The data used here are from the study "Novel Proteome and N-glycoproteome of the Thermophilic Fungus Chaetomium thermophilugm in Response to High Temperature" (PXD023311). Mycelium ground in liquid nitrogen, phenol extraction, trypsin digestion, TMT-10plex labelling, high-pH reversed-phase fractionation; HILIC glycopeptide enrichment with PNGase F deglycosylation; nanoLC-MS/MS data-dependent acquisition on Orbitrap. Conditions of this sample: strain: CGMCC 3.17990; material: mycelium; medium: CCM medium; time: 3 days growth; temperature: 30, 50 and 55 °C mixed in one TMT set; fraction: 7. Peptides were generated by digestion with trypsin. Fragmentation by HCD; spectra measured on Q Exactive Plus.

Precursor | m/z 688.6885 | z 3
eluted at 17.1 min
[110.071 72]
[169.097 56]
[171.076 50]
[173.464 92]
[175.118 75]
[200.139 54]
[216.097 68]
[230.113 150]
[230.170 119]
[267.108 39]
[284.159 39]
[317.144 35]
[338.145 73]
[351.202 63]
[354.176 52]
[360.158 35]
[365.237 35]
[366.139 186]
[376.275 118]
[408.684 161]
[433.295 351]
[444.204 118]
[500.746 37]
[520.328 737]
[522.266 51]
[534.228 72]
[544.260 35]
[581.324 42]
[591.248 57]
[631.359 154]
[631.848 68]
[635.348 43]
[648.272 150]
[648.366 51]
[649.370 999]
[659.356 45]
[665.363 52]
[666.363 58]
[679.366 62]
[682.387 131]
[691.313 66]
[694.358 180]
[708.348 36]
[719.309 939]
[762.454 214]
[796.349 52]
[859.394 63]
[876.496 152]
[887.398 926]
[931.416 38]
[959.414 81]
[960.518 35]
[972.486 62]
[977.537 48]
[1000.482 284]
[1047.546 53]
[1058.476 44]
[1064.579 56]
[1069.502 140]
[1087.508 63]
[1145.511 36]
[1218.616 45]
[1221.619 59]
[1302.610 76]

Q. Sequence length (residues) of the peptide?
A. It has 19 residues.

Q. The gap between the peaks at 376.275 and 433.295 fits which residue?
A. Spacing 57.020 -> glycine (G), residue mass 57.021.

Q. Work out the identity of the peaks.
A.
376.275,y_1 +K(tmt)
433.295,y_2 +G
520.328,y_3 +S
649.370,y_4 +E
762.454,y_5 +I
876.496,y_6 +N
977.537,y_7 +T
1064.579,y_8 +S
366.139,b_3 +(ac)-ADH
534.228,b_5 +PA
591.248,b_6 +G
648.272,b_7 +G
719.309,b_8 +A
360.158,b_8^2
408.684,b_9^2 +P
887.398,b_10 +A
444.204,b_10^2
1000.482,b_11 +L
500.746,b_11^2
1087.508,b_12 +S
544.260,b_12^2
1302.610,b_14 +TN
708.348,b_15^2 +I
631.359,y_4-H2O
960.518,y_7-NH3
1047.546,y_8-NH3
1069.502,b_12-H2O
338.145,a_3
691.313,a_8
972.486,a_11
169.097,internal-PA
216.097,internal-TN
354.176,internal-PAGGA
110.071,immonium H
230.170,whole tag

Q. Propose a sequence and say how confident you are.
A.
  (ac)-ADHPAGGAPALSTNIESGK(tmt) | 99%

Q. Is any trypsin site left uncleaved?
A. There are none.

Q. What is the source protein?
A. Plasma membrane ATPase (CTHT_0008510, G0S027, Chaetomium thermophilum), residues 2 to 20.

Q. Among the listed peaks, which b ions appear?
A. b3, b5, b6, b7, b8, b9, b10, b11, b12, b14 and b15.

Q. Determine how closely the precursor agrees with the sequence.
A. m/z (calc) = 688.6902; error = -2.4 ppm.